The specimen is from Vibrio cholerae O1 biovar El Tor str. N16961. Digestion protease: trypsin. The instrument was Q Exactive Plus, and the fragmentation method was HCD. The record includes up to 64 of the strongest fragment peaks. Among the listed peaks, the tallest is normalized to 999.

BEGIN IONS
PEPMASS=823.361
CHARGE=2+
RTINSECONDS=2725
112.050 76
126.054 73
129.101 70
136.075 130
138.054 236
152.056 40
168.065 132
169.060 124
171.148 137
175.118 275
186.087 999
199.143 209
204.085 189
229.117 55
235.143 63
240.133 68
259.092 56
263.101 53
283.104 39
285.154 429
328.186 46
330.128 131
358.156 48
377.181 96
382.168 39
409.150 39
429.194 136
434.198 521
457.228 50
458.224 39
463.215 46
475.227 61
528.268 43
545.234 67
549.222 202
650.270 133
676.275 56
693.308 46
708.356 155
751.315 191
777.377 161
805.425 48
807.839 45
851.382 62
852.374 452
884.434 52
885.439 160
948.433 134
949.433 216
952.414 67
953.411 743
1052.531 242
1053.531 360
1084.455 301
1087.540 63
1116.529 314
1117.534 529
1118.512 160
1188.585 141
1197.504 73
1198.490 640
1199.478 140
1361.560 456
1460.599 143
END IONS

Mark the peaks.
186.087 = b2, 953.411 = y9, 1198.490 = y11, 434.198 = y4, 1361.560 = y12, 852.374 = y8, 285.154 = b3, 1084.455 = y10, 175.118 = y1, 549.222 = y5, 751.315 = y7, 650.270 = y6, 136.075 = Imm-Y, 169.060 = b2-NH3, 377.181 = y3, 545.234 = b5-NH3, 676.275 = b6-NH3, 693.308 = b6, 409.150 = int. YNM

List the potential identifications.
GQVYNMTTTTN(+0.98)GSDR 0.99

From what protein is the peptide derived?
Na(+)-translocating NADH-quinone reductase subunit A (nqrA, Q9KPS1), residues 358 to 372.

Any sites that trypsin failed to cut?
It has none.

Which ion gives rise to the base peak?
Identity of m/z 186.087: b2 - the first 2 residues (GQ), charge 1+.